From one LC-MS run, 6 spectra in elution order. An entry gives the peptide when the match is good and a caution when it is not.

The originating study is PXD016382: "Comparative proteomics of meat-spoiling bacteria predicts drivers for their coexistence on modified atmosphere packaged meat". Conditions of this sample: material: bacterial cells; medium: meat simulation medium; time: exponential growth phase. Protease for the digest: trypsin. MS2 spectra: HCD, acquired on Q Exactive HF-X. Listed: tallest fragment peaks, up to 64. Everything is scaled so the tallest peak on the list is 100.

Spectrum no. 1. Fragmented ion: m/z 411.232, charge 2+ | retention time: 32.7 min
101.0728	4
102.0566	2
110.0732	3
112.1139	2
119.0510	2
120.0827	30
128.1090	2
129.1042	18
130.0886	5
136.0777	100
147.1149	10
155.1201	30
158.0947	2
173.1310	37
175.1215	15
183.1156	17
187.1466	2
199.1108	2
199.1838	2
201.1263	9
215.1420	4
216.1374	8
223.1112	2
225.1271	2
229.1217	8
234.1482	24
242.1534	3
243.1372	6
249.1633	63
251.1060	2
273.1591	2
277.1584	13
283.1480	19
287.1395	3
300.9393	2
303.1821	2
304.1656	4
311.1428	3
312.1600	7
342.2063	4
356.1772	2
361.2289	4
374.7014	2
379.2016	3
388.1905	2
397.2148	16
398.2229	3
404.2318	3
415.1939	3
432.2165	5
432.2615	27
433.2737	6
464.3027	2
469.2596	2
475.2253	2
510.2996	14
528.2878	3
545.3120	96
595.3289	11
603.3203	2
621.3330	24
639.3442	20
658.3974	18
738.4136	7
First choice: T[Dehydrated]VELYSK - 80% / TVE[Dehydrated]LYSK - 5%
The fragments leave the site open.
Protein match: Phosphoglycerate kinase (pgk, A0A1D2KJJ8); Observed mass: 820.449 Da
What each peak is for the first candidate: 147.1149 (y1 +K) | 234.1482 (y2 +S) | 397.2148 (y3 +Y) | 510.2996 (y4 +L) | 639.3442 (y5 +E) | 738.4136 (y6 +V) | 183.1156 (b2 +T[Dehydrated]V) | 312.1600 (b3 +E) | 129.1042 (y1-H2O) | 130.0886 (y1-NH3) | 216.1374 (y2-H2O) | 379.2016 (y3-H2O) | 621.3330 (y5-H2O) | 155.1201 (a2) | 342.2063 (int. VEL) | 102.0566 (immonium E) | 136.0777 (immonium Y)

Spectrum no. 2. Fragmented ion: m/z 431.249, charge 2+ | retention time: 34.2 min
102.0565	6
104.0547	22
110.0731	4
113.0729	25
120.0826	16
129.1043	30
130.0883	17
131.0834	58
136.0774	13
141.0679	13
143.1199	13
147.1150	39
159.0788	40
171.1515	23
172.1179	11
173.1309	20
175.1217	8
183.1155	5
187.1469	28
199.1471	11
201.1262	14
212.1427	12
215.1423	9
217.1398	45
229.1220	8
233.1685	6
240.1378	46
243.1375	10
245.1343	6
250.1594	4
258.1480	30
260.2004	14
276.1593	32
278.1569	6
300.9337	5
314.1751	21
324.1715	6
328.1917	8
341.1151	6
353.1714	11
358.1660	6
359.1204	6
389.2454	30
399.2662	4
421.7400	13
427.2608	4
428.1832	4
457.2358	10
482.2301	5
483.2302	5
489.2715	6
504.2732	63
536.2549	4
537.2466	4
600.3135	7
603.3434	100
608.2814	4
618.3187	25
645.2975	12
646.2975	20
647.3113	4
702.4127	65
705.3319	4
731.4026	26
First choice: GTVVDIEK via the M+1 peak - 99%
Bond coverage: 6 of 7; Protein match: Cell division protein FtsA (ftsA, A0A1D2LTL3); Observed mass: 860.483 Da (M+1 peak)
What each peak is: 147.1150 (y1 +K) | 276.1593 (y2 +E) | 389.2454 (y3 +I) | 504.2732 (y4 +D) | 603.3434 (y5 +V) | 702.4127 (y6 +V) | 159.0788 (b2 +GT) | 258.1480 (b3 +V) | 129.1043 (y1-H2O) | 130.0883 (y1-NH3) | 141.0679 (b2-H2O) | 240.1378 (b3-H2O) | 131.0834 (a2) | 421.7400 (parent-H2O^2+) | 171.1515 (int. VV-CO) | 173.1309 (int. TV-CO) | 183.1155 (int. TV-H2O) | 199.1471 (int. VV) | 201.1262 (int. TV) | 215.1423 (int. IE-CO) | 229.1220 (int. DI) | 243.1375 (int. IE) | 314.1751 (int. VVD) | 328.1917 (int. VDI) | 358.1660 (int. DIE) | 427.2608 (int. VVDI) | 457.2358 (int. VDIE) | 102.0565 (immonium E)

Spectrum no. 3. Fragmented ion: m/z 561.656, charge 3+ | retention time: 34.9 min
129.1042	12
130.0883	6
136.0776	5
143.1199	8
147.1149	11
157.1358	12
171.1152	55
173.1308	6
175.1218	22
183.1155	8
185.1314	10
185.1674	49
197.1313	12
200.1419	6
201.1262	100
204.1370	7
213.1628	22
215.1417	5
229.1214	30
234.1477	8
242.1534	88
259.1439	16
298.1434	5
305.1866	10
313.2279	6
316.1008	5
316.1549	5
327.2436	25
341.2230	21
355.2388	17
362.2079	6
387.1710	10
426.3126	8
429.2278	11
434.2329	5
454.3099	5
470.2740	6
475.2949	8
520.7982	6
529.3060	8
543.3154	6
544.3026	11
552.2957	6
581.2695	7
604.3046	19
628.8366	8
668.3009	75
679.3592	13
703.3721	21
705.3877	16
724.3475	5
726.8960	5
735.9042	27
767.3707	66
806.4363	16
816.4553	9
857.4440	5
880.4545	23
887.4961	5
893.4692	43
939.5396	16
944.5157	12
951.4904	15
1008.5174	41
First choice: VILTTDTPGKQPEGVK - 90%
Bond coverage: 7 of 15; Protein match: DUF1510 domain-containing protein (BTBSAS_110038, A0A291KHM4); Observed mass: 1681.946 Da
What each peak is: 147.1149 (y1 +K) | 529.3060 (y5) | 939.5396 (y9) | 470.2740 (y9^2+) | 520.7982 (y10^2+ +T) | 628.8366 (y12^2+ +TD) | 679.3592 (y13^2+ +T) | 735.9042 (y14^2+ +L) | 213.1628 (b2 +VI) | 129.1042 (y1-H2O) | 130.0883 (y1-NH3) | 726.8960 (y14-H2O^2+) | 185.1674 (a2)

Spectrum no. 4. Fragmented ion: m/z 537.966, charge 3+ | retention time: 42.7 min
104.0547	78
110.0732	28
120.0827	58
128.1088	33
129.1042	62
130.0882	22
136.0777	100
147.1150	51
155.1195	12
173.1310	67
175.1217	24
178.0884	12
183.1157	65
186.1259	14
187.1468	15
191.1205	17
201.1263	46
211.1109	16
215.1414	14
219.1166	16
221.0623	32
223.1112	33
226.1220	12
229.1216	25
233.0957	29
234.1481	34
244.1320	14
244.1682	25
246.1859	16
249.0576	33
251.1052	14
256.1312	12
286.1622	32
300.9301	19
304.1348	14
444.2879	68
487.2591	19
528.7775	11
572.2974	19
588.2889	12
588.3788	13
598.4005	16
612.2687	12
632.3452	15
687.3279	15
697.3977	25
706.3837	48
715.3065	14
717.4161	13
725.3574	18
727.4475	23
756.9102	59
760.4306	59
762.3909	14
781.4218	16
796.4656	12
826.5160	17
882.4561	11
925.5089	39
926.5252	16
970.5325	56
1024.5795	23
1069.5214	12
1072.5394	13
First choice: VTGSDKVEVN[Ammonia-loss]GVPLSK - 70% / something unlisted - 30%
Observed mass: 1610.876 Da
What each peak is: 147.1150 (y1 +K) | 234.1481 (y2 +S) | 444.2879 (y4 +PL) | 697.3977 (y7 +N[Ammonia-loss]GV) | 796.4656 (y8 +V) | 925.5089 (y9 +E) | 1024.5795 (y10 +V) | 706.3837 (y14^2+) | 756.9102 (y15^2+ +T) | 201.1263 (b2 +VT) | 1069.5214 (b11) | 129.1042 (y1-H2O) | 130.0882 (y1-NH3) | 183.1157 (b2-H2O) | 173.1310 (a2)

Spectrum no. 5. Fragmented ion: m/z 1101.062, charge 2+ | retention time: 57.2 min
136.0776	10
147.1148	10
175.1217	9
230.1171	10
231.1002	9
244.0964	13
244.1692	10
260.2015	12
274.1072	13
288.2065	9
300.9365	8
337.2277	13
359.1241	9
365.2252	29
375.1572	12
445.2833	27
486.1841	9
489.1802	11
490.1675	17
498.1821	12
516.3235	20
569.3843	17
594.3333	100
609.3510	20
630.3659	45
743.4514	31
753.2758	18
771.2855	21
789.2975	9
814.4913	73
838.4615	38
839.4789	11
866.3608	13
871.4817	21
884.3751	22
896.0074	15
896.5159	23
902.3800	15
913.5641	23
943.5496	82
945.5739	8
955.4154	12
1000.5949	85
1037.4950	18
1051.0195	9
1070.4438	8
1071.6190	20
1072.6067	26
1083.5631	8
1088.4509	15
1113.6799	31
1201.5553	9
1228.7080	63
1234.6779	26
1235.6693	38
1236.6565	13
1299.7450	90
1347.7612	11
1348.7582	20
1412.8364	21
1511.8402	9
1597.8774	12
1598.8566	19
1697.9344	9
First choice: SGETED[Dehydrated]STIADISVALNAGQIK - 35% / SGETEDST[Dehydrated]IADISVALNAGQIK - 30% / SGETEDS[Dehydrated]TIADISVALNAGQIK - 20% / SGETE[Dehydrated]DSTIADISVALNAGQIK - 5%
The fragments leave the site open.
Protein match: Enolase (eno, A0A1D2K5L8); Observed mass: 2200.109 Da
What each peak is for the first candidate: 147.1148 (y1 +K) | 260.2015 (y2 +I) | 445.2833 (y4 +GQ) | 516.3235 (y5 +A) | 630.3659 (y6 +N) | 743.4514 (y7 +L) | 814.4913 (y8 +A) | 913.5641 (y9 +V) | 1000.5949 (y10 +S) | 1113.6799 (y11 +I) | 1228.7080 (y12 +D) | 1299.7450 (y13 +A) | 1412.8364 (y14 +I) | 1697.9344 (y17 +D[Dehydrated]ST) | 274.1072 (b3 +SGE) | 375.1572 (b4 +T) | 789.2975 (b8) | 902.3800 (b9 +I) | 1088.4509 (b11 +AD) | 771.2855 (b8-H2O) | 884.3751 (b9-H2O) | 955.4154 (b10-H2O) | 1070.4438 (b11-H2O) | 231.1002 (int. ET)

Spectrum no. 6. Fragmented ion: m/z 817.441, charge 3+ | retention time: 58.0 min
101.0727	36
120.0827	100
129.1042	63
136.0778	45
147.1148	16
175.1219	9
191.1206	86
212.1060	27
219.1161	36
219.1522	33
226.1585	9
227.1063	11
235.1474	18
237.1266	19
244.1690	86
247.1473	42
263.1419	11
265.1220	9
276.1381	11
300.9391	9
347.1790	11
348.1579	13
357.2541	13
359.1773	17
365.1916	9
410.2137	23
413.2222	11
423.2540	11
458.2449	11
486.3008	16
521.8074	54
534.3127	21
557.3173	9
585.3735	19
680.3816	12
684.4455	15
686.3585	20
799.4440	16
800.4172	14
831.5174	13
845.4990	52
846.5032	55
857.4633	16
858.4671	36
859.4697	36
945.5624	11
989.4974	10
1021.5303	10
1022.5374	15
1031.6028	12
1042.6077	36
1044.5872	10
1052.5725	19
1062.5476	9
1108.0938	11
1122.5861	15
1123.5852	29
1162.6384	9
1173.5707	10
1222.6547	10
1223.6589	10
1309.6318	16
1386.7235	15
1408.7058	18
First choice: AFQGTLLAHTDGD[Dehydrated]VPNFVVEIPK - 10% / AFQGTLLAHTD[Dehydrated]GDVPNFVVEIPK - 10% / AFQGT[Dehydrated]LLAHTDGDVPNFVVEIPK - 10% / AFQGTLLAHT[Dehydrated]DGDVPNFVVEIPK - 10% / something unlisted - 60%
The fragments leave the site open.
Observed mass: 2449.301 Da
What each peak is for the first candidate: 147.1148 (y1 +K) | 244.1690 (y2 +P) | 357.2541 (y3 +I) | 486.3008 (y4 +E) | 585.3735 (y5 +V) | 684.4455 (y6 +V) | 945.5624 (y8 +NF) | 1042.6077 (y9 +P) | 521.8074 (y9^2+) | 1052.5725 (y20^2+) | 219.1161 (b2 +AF) | 347.1790 (b3 +Q) | 1309.6318 (b13) | 1408.7058 (b14 +V) | 129.1042 (y1-H2O) | 226.1585 (y2-H2O) | 1108.0938 (y21-NH3^2+) | 191.1206 (a2) | 359.1773 (int. PNF) | 458.2449 (int. VPNF) | 557.3173 (int. PNFVV) | 686.3585 (int. PNFVVE) | 101.0727 (immonium Q) | 120.0827 (immonium F)